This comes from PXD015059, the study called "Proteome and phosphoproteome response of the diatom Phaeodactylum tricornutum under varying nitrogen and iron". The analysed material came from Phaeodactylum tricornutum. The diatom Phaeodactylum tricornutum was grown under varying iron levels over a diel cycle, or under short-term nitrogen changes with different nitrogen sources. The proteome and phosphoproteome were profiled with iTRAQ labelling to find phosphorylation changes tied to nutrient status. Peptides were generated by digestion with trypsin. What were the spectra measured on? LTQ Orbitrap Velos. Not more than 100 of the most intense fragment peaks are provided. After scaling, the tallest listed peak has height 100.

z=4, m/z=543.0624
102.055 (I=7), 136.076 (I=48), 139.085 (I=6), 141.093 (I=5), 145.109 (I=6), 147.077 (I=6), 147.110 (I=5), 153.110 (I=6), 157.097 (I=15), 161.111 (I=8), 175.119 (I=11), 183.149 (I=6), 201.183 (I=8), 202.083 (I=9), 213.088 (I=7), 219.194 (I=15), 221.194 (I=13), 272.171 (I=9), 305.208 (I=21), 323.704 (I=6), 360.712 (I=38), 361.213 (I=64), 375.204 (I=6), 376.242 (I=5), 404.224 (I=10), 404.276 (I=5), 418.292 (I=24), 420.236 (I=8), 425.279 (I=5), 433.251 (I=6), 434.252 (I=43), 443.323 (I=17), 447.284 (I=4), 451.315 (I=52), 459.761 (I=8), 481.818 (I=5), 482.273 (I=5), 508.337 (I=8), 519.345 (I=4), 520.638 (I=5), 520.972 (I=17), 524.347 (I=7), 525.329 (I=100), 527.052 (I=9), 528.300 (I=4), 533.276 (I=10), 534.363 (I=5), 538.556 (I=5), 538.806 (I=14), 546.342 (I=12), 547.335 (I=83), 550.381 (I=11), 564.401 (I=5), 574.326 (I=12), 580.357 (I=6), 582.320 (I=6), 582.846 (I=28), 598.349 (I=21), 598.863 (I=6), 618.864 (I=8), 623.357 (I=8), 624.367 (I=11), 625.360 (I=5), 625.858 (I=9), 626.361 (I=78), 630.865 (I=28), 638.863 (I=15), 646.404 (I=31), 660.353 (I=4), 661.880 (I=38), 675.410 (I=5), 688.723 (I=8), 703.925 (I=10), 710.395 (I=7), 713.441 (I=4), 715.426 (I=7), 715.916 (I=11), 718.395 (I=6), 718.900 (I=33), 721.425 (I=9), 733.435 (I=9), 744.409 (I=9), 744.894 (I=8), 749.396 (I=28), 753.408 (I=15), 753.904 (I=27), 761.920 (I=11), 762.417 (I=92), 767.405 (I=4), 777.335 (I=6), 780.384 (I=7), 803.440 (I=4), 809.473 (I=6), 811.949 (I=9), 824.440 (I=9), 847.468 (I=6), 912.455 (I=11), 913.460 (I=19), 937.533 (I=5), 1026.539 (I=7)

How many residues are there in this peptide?
Number of residues: 14.

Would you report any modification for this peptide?
Affirmative: an iTRAQ 8-plex tag on the N-terminus and an iTRAQ 8-plex tag on K12.

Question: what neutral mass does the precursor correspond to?
A neutral mass of 2168.220 Da follows from (m/z − 1.00728) × 4.

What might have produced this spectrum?
1. (itraq8)-ELVSNASDSLEK(itraq8)LR: 99%

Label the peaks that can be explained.
525.329 is y6^2, 762.417 is y11^2, 547.335 is b2, 626.361 is y8^2, 434.252 is b1, 661.880 is y9^2, 718.900 is y10^2, 646.404 is b3, 582.846 is y7^2, 753.904 is y11-NH3^2, 753.408 is y11-H2O^2, 538.806 is precursor-NH3^4, 574.326 is y7-NH3^2, 175.119 is y1, 811.949 is y12^2, 202.083 is SN internal, 733.435 is b4, 710.395 is y10-NH3^2, 102.055 is E immonium, 715.426 is b4-H2O, 847.468 is b5, 538.556 is precursor-H2O^4, 425.279 is y4^2, 481.818 is y5^2, 803.440 is y12-NH3^2, 519.345 is a2

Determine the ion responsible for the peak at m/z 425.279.
The peak at m/z 425.279 comes from y4^2, that is, the last 4 residues (EKLR), charge 2+.